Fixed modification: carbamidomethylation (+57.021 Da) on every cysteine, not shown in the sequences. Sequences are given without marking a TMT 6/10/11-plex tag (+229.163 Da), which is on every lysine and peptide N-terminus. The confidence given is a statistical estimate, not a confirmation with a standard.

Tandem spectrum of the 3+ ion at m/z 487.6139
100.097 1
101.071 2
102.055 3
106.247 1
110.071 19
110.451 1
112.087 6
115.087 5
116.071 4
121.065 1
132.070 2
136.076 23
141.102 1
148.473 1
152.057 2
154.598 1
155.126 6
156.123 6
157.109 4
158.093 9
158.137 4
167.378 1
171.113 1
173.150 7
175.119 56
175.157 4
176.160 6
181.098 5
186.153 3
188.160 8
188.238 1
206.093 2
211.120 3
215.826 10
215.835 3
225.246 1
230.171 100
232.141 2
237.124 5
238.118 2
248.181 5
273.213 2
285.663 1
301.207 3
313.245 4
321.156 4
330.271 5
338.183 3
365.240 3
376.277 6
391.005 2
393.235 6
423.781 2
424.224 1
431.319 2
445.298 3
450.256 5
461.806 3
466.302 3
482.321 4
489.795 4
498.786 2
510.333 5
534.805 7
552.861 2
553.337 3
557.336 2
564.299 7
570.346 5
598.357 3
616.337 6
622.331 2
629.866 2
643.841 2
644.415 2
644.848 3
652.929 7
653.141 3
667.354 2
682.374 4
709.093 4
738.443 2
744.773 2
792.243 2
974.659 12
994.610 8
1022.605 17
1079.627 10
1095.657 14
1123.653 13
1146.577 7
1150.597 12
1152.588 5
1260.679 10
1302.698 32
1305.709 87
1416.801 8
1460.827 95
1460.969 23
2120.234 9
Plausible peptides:
#1 YGNTKTYR	99%
Theoretical neutral mass: 1459.8189 Da
Error: +0.7 ppm
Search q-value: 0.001
Protein: Gem-associated protein 5 (GEMIN5, Q8TEQ6)
Location: 1493-1500
Organism: Homo sapiens
Order taken from the database: T4-K5
Fragment ions: 112.087 [imm(R-NH3)], 136.076 [imm(Y)], 157.109 [y(1)-H2O], 158.093 [y(1)-NH3], 175.119 [y(1)], 230.171 [whole tag], 321.156 [y(2)-NH3], 338.183 [y(2)], 365.240 [a(1)], 393.235 [b(1)], 450.256 [b(2)], 534.805 [y(7)++], 564.299 [b(3)], 994.610 [a(5)], 1022.605 [b(5)], 1095.657 [a(6)], 1123.653 [b(6)], 1460.827 [precursor]

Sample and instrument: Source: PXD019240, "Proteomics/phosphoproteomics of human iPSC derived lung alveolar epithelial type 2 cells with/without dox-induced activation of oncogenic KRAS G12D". Source species: Homo sapiens. Sample details: strain: iPSC line with NKX2-1 GFP and SFTPC tdTomato reporters; material: iPSC-derived alveolar epithelial type 2 cells; genotype: doxycycline-inducible KRAS G12D in AAVS1; extract: whole proteome; tmt mix: doxycycline vs vehicle. The protease here was trypsin. Mass spectrometer: Q Exactive HF-X. Fragments with a clear isotope pattern were recalculated as singly charged ions.